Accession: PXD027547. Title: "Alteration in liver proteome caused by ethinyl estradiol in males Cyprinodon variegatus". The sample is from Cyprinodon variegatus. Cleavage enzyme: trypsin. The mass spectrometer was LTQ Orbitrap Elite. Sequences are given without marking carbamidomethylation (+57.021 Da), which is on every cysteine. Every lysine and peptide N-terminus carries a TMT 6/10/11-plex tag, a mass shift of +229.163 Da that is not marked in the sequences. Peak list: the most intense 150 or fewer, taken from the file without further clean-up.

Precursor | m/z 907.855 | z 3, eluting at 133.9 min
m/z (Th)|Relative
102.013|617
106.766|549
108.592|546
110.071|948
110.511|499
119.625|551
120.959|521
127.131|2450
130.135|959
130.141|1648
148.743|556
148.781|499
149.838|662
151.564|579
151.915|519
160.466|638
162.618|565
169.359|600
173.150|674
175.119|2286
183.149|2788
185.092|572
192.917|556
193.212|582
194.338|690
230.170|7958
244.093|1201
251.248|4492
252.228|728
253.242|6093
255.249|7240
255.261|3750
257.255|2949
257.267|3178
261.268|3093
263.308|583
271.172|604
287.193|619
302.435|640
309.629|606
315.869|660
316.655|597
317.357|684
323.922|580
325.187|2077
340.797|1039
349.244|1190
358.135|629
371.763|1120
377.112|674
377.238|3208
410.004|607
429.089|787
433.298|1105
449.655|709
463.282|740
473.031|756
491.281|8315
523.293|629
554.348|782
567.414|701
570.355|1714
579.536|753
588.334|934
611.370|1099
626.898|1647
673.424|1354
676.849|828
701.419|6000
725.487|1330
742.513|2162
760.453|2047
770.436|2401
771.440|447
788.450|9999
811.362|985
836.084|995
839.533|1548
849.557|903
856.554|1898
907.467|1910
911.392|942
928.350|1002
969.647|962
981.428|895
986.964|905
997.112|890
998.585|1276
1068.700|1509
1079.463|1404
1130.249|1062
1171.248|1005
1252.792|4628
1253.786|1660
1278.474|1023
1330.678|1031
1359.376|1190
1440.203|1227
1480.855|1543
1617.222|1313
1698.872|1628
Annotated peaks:
175.119  y1 +R
742.513  y4 +PIK
371.763  y4++
856.554  y5 +N
969.647  y6 +I
1068.700  y7 +V
1252.792  y9 +PS
626.898  y9++
377.238  b1 +F
491.281  b2 +N
588.334  b3 +P
701.419  b4 +L
788.450  b5 +S
998.585  b7 +PI
725.487  y4-NH3
839.533  y5-NH3
770.436  b5-H2O
349.244  a1
463.282  a2
673.424  a4
760.453  a5
325.187  internal-NPL
358.135  internal-NEN
230.170  intact tag
127.131  reporter ion
130.135  reporter ion
130.141  reporter ion
771.440  b5-H2O iso1
1253.786  y9 iso1
Call: FNPLSPINENNPSVINPIKR (0.99)
Modifications: only the fixed ones; Bonds covered: 12 of 19; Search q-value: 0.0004; Protein match: NADH-ubiquinone oxidoreductase chain 5 (ND5, A0A0N9LNW0); Species: Cyprinodon variegatus; Measured neutral mass: 2720.543 Da; Stretches of unproven order: P6-I7, N8-N11, P12-S13, P17-K19